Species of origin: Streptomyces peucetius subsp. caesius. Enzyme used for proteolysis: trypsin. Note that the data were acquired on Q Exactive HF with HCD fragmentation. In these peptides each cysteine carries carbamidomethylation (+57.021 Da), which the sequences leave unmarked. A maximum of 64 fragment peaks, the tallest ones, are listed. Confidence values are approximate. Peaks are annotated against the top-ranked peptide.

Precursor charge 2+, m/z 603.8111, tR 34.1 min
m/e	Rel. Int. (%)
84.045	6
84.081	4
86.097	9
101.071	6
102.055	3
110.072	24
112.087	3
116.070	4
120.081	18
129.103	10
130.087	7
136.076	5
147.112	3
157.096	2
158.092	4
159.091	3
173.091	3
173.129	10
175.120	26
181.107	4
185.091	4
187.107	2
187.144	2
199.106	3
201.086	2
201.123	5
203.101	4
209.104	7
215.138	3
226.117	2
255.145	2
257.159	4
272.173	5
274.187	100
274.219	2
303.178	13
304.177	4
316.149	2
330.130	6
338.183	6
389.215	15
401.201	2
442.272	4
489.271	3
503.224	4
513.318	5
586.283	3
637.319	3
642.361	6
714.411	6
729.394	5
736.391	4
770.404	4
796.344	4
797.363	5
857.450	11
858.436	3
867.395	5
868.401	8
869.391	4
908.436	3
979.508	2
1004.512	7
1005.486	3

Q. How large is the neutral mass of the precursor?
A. 1205.608 Da, calculated as (m/z − 1.00728) × 2.

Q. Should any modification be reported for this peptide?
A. The answer is no.

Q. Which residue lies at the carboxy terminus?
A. It is arginine (R).

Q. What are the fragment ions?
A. 84.045 is imm E-H2O; 86.097 is imm L/I; 101.071 is imm Q; 102.055 is imm E; 112.087 is imm R-NH3; 120.081 is imm F; 158.092 is y1-NH3; 175.120 is y1; 185.091 is b2-H2O; 203.101 is b2; 255.145 is y2-NH3; 257.159 is y5++; 272.173 is y2; 442.272 is y4; 513.318 is y5; 642.361 is y6; 770.404 is y7; 857.450 is y8; 1004.512 is y9

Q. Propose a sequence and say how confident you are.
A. TTFSQEAGLPR
How sure: high, 99%

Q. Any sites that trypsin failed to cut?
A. It has none.

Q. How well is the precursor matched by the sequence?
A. The computed m/z is 603.8093; the error is therefore +3.0 ppm.

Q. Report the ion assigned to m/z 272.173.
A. The ion y2 gives the peak at m/z 272.173; it corresponds to the last 2 residues (PR), charge 1+.

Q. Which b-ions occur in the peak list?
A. b2.